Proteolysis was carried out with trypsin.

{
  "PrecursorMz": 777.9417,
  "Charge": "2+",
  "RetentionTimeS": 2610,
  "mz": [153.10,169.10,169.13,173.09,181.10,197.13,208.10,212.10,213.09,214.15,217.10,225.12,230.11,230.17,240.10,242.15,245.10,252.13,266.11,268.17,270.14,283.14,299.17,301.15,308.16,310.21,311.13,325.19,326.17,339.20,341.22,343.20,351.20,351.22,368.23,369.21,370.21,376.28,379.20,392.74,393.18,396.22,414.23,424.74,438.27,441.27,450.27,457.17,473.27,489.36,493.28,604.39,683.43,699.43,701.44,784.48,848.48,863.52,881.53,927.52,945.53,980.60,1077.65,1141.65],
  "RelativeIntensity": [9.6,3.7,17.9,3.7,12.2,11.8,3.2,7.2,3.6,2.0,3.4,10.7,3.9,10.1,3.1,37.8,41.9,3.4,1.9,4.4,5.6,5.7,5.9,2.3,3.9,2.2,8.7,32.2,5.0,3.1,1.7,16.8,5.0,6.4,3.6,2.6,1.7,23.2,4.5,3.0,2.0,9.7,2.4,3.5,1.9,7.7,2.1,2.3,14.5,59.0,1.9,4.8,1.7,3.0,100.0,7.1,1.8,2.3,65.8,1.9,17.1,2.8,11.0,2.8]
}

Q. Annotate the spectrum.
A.
  376.28 y1
  489.36 y2
  604.39 y3
  701.44 y4
  848.48 y5
  945.53 y6
  473.27 y6++
  1141.65 y8
  242.15 b2
  343.20 b3
  414.23 b4
  683.43 y4-H2O
  784.48 y5-CH4SO
  881.53 y6-CH4SO
  927.52 y6-H2O
  441.27 y6-CH4SO++
  980.60 y7-CH4SO
  1077.65 y8-CH4SO
  225.12 b2-NH3
  325.19 b3-H2O
  326.17 b3-NH3
  396.22 b4-H2O
  493.28 b5-H2O
  214.15 a2
  169.10 internal AP
  169.13 internal PV-CO
  173.09 internal TA
  197.13 internal PV
  212.10 internal QT-H2O
  213.09 internal PD
  217.10 internal PM[Oxidation]-CO
  230.11 internal QT
  245.10 internal PM[Oxidation]
  252.13 internal TAP-H2O
  268.17 internal APV
  270.14 internal TAP
  283.14 internal QTA-H2O
  301.15 internal QTA
  369.21 internal TAPV
  457.17 internal PM[Oxidation]PD
  230.17 cleaved tag

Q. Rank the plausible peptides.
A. LQTAPVPM[Oxidation]PDLK[TMT6plex]
ID confidence: 0.99

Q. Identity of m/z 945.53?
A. The identity of the m/z 945.53 peak is y6: the last 6 residues (PMPDLK), charge 1+.